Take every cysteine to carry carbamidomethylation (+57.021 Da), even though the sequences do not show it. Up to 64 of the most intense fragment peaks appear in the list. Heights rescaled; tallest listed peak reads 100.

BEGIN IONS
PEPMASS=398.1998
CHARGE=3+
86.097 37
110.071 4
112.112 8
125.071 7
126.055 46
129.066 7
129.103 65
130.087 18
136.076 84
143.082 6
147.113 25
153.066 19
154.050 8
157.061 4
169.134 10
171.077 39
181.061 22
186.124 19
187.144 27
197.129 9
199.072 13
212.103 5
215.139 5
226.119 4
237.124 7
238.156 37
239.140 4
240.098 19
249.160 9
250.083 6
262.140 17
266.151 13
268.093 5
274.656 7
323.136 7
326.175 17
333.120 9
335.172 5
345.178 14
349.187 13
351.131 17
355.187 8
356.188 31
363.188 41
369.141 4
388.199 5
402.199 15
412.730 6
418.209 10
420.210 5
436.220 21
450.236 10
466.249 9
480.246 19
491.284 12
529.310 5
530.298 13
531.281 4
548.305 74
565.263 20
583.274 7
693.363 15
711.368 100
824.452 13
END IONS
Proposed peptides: unknown

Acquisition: The sample was obtained from Borreliella burgdorferi. The sample: run type: fraction series; strain: B31-5A4; extract: total proteome, high pH reversed-phase fractionation; fraction: fraction 6.